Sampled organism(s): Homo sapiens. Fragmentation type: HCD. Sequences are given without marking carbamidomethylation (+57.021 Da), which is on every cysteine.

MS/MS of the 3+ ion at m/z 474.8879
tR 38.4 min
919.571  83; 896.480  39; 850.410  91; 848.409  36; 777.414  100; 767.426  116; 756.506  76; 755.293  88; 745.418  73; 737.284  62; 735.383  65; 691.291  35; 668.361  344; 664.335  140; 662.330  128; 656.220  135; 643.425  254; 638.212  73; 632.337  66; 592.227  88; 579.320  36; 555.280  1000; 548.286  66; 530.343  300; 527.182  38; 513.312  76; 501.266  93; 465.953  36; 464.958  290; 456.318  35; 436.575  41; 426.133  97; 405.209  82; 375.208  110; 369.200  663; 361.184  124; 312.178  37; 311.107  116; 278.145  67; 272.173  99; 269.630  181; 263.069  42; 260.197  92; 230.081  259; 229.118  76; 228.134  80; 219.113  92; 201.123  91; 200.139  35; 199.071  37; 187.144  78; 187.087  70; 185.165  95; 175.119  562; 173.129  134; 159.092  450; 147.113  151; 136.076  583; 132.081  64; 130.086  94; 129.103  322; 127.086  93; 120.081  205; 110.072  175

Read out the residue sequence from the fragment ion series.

For the precursor at m/z 474.8879 in charge state 3+, the neutral mass is 1421.642 Da.

y-ion ladder, read starting at the C-terminus, from H2O plus a proton (19.018):
y1 175.119: +156.101 = R
y2 312.178: +137.059 = H
y3 369.200: +57.022 = G
y4 555.280: +186.080 = W
y5 668.361: +113.081 = L/I
y6 767.426: +99.065 = V
y7 896.480: +129.054 = E
From the last y ion to the whole peptide (MH+): 526.17 = residues left unassigned

Take a proton (1.007) as the start and read the b series from the N-terminus:
b2 311.107: +310.100 = a gap (could be M(+15.99) + Y, in either order)
b3 426.133: +115.026 = D
b4 527.182: +101.049 = T
b5 656.220: +129.038 = E
b6 755.293: +99.073 = V

Sequence with mass gaps: <gap 310.100>DTEVLWGHR. Each L may be isoleucine.

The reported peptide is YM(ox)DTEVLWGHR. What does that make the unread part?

YM(ox) weighs 310.099, for the gap of 310.100.
Its calculated mass is 1421.640 Da, and the precursor gives 1421.642.

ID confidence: very strong
Fragment annotation: immonium H 110.072, immonium Y 136.076, immonium W 159.092, y1 175.119, EV-CO internal 201.123, EV internal 229.118, M(ox)D internal 263.069, y4-NH3^2 269.630, y4^2 278.145, b2 311.107, y2 312.178, y3 369.200, b3 426.133, b4 527.182, y4 555.280, b5-CH4SO 592.227, b5-H2O 638.212, b5 656.220, y5 668.361, b6-CH4SO 691.291, b6-H2O 737.284, b6 755.293, y6 767.426, y7 896.480